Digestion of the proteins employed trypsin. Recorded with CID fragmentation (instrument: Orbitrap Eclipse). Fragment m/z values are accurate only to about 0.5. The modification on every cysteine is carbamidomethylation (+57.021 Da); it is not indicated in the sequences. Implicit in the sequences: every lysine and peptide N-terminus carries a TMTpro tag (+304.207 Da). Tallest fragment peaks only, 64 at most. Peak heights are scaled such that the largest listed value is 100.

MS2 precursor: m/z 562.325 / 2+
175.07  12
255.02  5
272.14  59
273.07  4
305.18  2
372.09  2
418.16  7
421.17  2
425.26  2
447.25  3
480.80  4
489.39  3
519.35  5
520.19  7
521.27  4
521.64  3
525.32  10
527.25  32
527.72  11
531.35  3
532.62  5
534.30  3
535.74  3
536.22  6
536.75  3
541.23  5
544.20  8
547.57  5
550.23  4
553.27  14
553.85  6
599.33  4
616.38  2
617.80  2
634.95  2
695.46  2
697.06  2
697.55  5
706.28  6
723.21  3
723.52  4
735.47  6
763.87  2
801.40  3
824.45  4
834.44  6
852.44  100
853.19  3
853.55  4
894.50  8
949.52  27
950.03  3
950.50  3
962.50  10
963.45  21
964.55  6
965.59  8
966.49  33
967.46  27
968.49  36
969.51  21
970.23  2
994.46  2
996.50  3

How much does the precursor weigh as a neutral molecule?
The m/z less the proton mass (1.00728), all multiplied by 2, is 1122.635 Da.

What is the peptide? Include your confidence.
LAAYEPR (confidence 0.90)

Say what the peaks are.
y1 175.07
y2-NH3 255.02
y2 272.14
b2 489.39
prec-H2O^2 553.27
y6 706.28
b4 723.52
a5 824.45
b5-H2O 834.44
b5 852.44
b6 949.52

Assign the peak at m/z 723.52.
m/z 723.52 is assigned as b4, that is, the first 4 residues (LAAY), charge 1+.

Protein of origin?
Succinyl-diaminopimelate desuccinylase (KY5_5245, A0A291QFM9), residues 205 to 211 (not unique: other genes encoding it, 1).

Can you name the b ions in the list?
b2, b4, b5 and b6.